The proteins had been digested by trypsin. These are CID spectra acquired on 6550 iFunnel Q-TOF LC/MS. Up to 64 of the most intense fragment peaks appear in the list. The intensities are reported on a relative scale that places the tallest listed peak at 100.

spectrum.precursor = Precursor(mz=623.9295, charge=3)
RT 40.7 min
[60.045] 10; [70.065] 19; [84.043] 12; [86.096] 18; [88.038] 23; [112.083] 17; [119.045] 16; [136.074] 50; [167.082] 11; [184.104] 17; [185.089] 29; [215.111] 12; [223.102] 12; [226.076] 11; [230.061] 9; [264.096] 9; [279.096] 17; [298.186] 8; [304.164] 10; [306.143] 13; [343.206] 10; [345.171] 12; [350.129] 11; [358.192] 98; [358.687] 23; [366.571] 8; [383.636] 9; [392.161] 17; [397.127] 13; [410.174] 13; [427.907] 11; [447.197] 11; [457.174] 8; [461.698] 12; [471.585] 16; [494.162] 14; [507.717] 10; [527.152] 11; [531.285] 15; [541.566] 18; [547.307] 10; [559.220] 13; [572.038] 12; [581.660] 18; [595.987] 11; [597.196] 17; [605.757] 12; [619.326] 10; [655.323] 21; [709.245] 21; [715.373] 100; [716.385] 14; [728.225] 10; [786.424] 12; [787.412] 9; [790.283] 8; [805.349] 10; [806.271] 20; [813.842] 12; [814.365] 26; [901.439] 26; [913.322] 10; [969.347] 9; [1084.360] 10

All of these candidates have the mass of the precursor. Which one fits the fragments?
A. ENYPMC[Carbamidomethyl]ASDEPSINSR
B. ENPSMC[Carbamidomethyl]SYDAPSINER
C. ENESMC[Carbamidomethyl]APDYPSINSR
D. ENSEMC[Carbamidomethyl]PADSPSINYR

B
Count of matched b and y ions: 1 for A, 11 for B, 1 for C and 1 for D.

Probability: 99%
What each peak is:
mz,ion
304.164,y(2)
531.285,y(4)
715.373,y(6)
358.192,y(6)++
786.424,y(7)
901.439,y(8)
813.842,y(14)++
559.220,b(5)
806.271,b(7)
969.347,b(8)
1084.360,b(9)
805.349,y(14)-NH3++
410.174,b(4)-H2O
279.096,int(YD)
60.045,imm. S
70.065,imm. P
86.096,imm. L/I
88.038,imm. D
136.074,imm. Y